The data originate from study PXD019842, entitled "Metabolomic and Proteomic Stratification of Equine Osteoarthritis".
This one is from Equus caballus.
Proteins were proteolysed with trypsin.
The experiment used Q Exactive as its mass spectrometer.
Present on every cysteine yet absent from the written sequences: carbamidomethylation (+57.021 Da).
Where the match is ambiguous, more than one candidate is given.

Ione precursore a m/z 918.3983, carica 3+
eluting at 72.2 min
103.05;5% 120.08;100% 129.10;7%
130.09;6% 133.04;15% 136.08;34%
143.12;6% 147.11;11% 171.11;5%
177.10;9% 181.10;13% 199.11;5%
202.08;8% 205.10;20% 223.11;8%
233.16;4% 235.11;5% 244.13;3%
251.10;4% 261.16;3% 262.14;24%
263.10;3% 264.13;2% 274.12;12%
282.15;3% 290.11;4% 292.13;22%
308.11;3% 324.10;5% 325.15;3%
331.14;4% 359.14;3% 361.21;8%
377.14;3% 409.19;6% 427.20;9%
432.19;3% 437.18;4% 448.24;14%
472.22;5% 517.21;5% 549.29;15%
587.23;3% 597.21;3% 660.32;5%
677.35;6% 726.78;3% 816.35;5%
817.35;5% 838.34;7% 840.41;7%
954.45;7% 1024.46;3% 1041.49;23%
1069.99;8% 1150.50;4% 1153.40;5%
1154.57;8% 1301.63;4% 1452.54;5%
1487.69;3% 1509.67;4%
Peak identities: 147.11 -> y1 +K, 262.14 -> y2 +D, 361.21 -> y3 +V, 448.24 -> y4 +S, 549.29 -> y5 +T, 677.35 -> y6 +Q, 840.41 -> y7 +Y, 954.45 -> y8 +N, 1041.49 -> y9 +S, 1154.57 -> y10 +L, 1301.63 -> y11 +F, 1509.67 -> y13 +AD(na), 1069.99 -> y19²⁺, 205.10 -> b2 +FG, 292.13 -> b3 +S, 1452.54 -> b13, 129.10 -> y1-H2O, 130.09 -> y1-NH3, 244.13 -> y2-H2O, 660.32 -> y6-NH3, 1024.46 -> y9-NH3, 274.12 -> b3-H2O, 437.18 -> b4-H2O, 597.21 -> b5-H2O, 177.10 -> a2, 264.13 -> a3, 143.12 -> internal GI-CO, 171.11 -> internal GI, 181.10 -> internal PT-H2O, 199.11 -> internal PT, 202.08 -> internal SN, 223.11 -> internal SY-CO, 233.16 -> internal FL-CO, 251.10 -> internal SY, 261.16 -> internal FL, 324.10 -> internal YC, 331.14 -> internal CGI, 359.14 -> internal CPT, 432.19 -> internal TCGI, 517.21 -> internal PTTCG, 120.08 -> imm F, 133.04 -> imm C(cam), 136.08 -> imm Y
Call: FGSYCPTTCGIADFLSNYQTSVDK with a sodium ion in place of a proton (+21.982 Da); the site is not settled (prob. 90%)
From protein: Fibrinogen gamma chain (FGG, F6W2Y1)
Location: 41-64
Species: Equus caballus